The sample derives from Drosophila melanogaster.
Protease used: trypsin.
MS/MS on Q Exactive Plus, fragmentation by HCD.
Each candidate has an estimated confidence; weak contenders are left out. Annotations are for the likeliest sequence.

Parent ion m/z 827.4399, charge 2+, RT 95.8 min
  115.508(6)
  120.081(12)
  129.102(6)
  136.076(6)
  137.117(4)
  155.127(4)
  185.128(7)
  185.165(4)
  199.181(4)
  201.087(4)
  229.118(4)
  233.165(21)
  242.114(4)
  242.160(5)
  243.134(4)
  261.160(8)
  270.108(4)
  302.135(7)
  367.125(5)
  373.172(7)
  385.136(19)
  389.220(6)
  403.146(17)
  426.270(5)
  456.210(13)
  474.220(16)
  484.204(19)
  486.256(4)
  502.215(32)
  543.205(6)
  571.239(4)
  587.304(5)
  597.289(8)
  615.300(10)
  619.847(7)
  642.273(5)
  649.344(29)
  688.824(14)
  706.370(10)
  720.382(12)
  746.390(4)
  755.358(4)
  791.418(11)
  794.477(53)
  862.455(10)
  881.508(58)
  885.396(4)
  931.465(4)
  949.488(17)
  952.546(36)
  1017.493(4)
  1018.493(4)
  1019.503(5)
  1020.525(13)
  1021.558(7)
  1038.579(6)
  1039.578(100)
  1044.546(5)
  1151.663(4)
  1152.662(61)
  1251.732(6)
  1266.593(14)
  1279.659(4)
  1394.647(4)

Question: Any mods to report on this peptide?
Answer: Yes, this peptide has a heavy SILAC label on R16.

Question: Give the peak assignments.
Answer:
185.128: y1
201.087: b2
270.108: b3-H2O
302.135: internal SDV
373.172: internal ASDV
385.136: b4-H2O
403.146: b4
426.270: y3
474.220: a5
484.204: b5-H2O
502.215: b5
587.304: a6
597.289: b6-H2O
615.300: b6
755.358: b8-H2O
794.477: y7
881.508: y8
952.546: y9
1021.558: y10-H2O
1039.578: y10
1152.662: y11
1251.732: y12

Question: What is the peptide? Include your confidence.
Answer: EASDVISASPSALQLR(+10.01)
Estimated confidence: 0.99

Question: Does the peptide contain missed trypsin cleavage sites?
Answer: None present.

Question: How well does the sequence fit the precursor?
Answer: Calculated m/z 827.4377 implies an error of +2.6 ppm.

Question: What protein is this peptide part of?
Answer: Mec2 (Mec2, Q9VWL0), residues 270 to 285.